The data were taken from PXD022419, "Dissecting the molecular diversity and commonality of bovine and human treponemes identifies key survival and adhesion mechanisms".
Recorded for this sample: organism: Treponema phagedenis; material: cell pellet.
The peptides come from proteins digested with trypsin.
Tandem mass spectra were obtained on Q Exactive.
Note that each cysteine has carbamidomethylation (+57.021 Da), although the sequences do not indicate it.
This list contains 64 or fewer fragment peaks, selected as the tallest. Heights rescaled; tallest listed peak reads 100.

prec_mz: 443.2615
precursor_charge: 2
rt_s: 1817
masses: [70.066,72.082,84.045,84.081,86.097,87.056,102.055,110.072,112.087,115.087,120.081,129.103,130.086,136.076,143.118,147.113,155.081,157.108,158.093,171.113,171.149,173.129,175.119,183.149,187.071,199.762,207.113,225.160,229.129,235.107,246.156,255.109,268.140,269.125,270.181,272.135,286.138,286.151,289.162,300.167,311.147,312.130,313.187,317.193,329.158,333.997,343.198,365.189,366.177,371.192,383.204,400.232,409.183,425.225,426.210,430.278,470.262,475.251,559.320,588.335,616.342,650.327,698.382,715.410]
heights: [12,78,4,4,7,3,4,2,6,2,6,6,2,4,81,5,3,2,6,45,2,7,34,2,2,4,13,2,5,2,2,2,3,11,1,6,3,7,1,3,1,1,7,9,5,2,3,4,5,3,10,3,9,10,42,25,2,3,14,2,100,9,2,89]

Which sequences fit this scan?
AVVGEIAAR
Probability correct: 0.99

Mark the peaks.
175.12 y1, 246.16 y2, 317.19 y3, 430.28 y4, 559.32 y5, 616.34 y6, 715.41 y7, 171.11 b2, 270.18 b3, 157.11 y1-H2O, 158.09 y1-NH3, 229.13 y2-NH3, 300.17 y3-NH3, 698.38 y7-NH3, 143.12 a2, 187.07 internal GE, 286.14 internal VGE, 371.19 internal GEIA, 72.08 V immonium, 84.05 E-H2O immonium, 86.10 L/I immonium, 102.06 E immonium, 112.09 R-NH3 immonium